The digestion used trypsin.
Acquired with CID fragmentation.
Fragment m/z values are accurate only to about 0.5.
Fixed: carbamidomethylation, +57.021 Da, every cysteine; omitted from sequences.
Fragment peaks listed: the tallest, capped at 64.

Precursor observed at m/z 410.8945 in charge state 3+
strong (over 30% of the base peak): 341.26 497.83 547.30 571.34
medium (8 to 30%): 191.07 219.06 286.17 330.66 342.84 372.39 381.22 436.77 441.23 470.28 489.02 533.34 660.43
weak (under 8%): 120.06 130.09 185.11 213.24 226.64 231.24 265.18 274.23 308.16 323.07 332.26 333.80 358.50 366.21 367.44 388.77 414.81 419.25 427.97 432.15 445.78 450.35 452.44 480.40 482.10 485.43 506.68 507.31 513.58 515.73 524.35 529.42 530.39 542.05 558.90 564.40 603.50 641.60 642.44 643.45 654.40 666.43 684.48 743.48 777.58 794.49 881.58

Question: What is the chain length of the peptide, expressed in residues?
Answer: The peptide has 11 residues.

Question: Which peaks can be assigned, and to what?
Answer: 191.07 a2; 219.06 b2; 265.18 b5-H2O++; 274.23 b5++; 286.17 y5++; 330.66 b6++; 332.26 b3; 333.80 y6-H2O++; 341.26 y3; 342.84 y6++; 372.39 b7-H2O++; 381.22 b7++; 436.77 b8-H2O++; 441.23 y8-H2O++; 445.78 b8++; 470.28 y4; 497.83 y9-H2O++; 533.34 y10-H2O++; 547.30 b5; 571.34 y5; 642.44 b6-H2O; 660.43 b6; 666.43 y6-H2O; 684.48 y6; 743.48 b7-H2O; 794.49 y7-H2O

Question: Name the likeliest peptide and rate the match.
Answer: {"FALSQLTEPPK": "99%"}